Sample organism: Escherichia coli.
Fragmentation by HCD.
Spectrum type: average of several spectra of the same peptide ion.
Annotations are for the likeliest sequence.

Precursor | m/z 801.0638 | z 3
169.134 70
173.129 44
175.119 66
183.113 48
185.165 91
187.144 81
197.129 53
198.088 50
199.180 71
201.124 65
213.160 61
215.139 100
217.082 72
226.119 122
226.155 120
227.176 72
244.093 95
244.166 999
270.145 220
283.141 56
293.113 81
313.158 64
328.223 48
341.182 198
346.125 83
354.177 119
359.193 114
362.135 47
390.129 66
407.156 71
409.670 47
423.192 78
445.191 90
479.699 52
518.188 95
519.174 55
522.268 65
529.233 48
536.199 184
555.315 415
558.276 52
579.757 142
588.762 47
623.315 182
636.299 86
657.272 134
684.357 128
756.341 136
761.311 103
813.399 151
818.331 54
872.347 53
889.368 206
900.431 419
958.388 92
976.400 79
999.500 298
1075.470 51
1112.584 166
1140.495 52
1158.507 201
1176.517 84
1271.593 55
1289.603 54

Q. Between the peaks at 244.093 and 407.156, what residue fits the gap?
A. Gap 163.063: tyrosine (Y), residue mass 163.063.

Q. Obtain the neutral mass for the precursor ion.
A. Subtract 1.00728 from the m/z and multiply the result by 3: 2400.170 Da.

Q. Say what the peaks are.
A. 244.166 [y2], 359.193 [y3], 555.315 [y5], 684.357 [y6], 813.399 [y7], 900.431 [y8], 999.500 [y9], 1112.584 [y10], 244.093 [b2], 407.156 [b3], 536.199 [b4], 761.311 [b6], 818.331 [b7], 889.368 [b8], 976.400 [b9], 1075.470 [b10], 1176.517 [b11], 1289.603 [b12], 226.155 [y2-18], 341.182 [y3-18], 390.129 [b3-17], 518.188 [b4-18], 519.174 [b4-17], 872.347 [b8-17], 958.388 [b9-18], 1158.507 [b11-18], 1271.593 [b12-18], 169.134 [int(PV-28)], 173.129 [int(VT-28)], 183.113 [int(VT-18)], 185.165 [int(LV-28)], 187.144 [int(TI-28)], 197.129 [int(PV)], 199.180 [int(IL-28)], 201.124 [int(VT)], 213.160 [int(LV)], 215.139 [int(TI)], 217.082 [int(SE)], 226.119 [int(PQ)], 227.176 [int(IL)], 283.141 [int(PQG)], 293.113 [int(YE)], 328.223 [int(TIL)], 346.125 [int(SEE)], 354.177 [int(PQGA)], 445.191 [int(VSEE)]

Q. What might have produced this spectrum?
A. QDYEPQGASVTILVSEEPVDPK
Confidence: 0.99

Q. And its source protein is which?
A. S-adenosylmethionine decarboxylase proenzyme (speD, P0A7F6), residues 69 to 90.

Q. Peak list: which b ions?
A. b2, b3, b4, b6, b7, b8, b9, b10, b11 and b12.